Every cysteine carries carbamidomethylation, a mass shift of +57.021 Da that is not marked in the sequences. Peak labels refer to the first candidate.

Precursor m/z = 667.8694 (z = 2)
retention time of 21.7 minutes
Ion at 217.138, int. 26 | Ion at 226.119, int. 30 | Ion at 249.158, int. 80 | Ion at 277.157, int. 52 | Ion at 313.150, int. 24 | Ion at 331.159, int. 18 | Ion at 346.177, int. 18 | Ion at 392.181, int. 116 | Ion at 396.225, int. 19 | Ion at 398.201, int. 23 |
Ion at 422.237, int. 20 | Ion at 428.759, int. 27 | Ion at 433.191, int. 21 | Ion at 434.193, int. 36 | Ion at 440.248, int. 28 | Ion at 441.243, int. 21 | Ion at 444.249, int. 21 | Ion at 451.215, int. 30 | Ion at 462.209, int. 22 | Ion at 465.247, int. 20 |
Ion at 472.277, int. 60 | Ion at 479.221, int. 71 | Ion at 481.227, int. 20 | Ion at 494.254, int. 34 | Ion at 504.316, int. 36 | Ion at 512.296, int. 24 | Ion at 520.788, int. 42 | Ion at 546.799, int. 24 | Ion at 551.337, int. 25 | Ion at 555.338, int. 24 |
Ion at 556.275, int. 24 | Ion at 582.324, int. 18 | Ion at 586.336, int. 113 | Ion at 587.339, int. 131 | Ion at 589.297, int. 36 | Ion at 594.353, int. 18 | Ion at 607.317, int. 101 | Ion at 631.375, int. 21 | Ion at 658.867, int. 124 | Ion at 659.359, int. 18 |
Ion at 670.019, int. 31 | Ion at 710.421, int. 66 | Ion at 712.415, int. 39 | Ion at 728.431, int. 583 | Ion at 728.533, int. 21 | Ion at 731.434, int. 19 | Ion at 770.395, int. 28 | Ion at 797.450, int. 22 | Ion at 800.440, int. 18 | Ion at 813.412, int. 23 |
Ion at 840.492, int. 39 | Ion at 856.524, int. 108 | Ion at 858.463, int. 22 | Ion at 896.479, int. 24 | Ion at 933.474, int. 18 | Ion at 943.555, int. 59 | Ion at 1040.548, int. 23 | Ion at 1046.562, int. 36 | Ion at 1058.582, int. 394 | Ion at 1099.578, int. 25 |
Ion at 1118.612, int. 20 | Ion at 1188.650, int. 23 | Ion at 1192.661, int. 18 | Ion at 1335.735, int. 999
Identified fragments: 631.375: y6, 728.431: y7 +P, 856.524: y8 +K, 428.759: y8^2+, 943.555: y9 +S, 472.277: y9^2+, 1058.582: y10 +D, 586.336: y11^2+ +L, 277.157: b2 +YL, 392.181: b3 +D, 479.221: b4 +S, 607.317: b5 +K, 933.474: b8 +PQT, 1046.562: b9 +L, 710.421: y7-H2O, 520.788: y10-H2O^2+, 589.297: b5-H2O, 1099.578: b10-H2O, 249.158: a2, 658.867: parent-H2O^2+, 659.359: parent-NH3^2+, 226.119: PQ internal, 313.150: DSK-H2O internal, 331.159: DSK internal, 440.248: PQTL internal, 441.243: SKPQ internal, 582.324: PQTLAA internal
First choice: YLDSKPQTLAAK
Assignment confidence: confident, 99%
Mods: none
Mass error: +0.1 ppm
Intensity explained: 54%
Bond coverage: 8 of 11
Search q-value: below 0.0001
Measured neutral mass: 1333.724 Da
Order not fixed by the main ion series: Q7-T8, A10-K12

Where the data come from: The analysed material came from Flavobacterium johnsoniae. Conditions of this sample: medium: CYE medium. The sample was digested using trypsin. Acquired on timsTOF Pro.